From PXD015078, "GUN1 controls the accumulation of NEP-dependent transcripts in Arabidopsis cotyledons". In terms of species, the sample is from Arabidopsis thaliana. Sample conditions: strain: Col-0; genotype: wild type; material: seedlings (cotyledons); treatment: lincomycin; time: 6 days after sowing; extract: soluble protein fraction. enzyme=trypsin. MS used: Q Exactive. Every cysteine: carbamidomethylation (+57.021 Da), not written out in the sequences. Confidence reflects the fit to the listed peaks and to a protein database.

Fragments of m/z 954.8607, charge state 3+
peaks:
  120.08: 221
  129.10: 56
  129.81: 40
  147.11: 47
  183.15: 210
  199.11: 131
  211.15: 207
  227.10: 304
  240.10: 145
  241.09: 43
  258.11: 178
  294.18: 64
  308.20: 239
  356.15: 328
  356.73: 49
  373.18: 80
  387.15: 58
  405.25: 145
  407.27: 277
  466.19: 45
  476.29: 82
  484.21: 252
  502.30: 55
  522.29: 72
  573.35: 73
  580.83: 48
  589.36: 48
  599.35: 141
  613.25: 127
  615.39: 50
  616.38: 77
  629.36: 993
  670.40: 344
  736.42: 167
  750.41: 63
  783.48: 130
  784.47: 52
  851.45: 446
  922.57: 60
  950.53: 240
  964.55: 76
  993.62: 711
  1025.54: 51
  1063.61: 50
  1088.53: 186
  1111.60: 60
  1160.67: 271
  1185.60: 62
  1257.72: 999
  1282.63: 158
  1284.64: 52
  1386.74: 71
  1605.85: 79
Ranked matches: {"LPLPPPPPIAPEEQEPPIVTLDDLFK": 0.99}
Precursor error: +4.8 ppm | Share of listed intensity explained: 80% | Bonds covered: 15 of 25 | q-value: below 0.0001
Peak labels: [(147.11, "y1+"), (294.18, "y2+"), (407.27, "y3+"), (522.29, "y4+"), (750.41, "y6+"), (851.45, "y7+"), (950.53, "y8+"), (1063.61, "y9+"), (1160.67, "y10+"), (580.83, "y10++"), (1257.72, "y11+"), (629.36, "y11++"), (1386.74, "y12+"), (211.15, "b2+"), (615.39, "b6+"), (922.57, "b9+"), (993.62, "b10+"), (1605.85, "b15+"), (129.10, "y1-H2O+"), (183.15, "a2+"), (199.11, "int. PE-CO"), (227.10, "int. PE"), (240.10, "int. EQ-H2O"), (258.11, "int. EQ"), (308.20, "int. PLP"), (356.15, "int. PEE"), (405.25, "int. PLPP"), (476.29, "int. PPPIA"), (484.21, "int. PEEQ"), (502.30, "int. PLPPP"), (599.35, "int. PLPPPP"), (613.25, "int. PEEQE"), (120.08, "imm(F)")]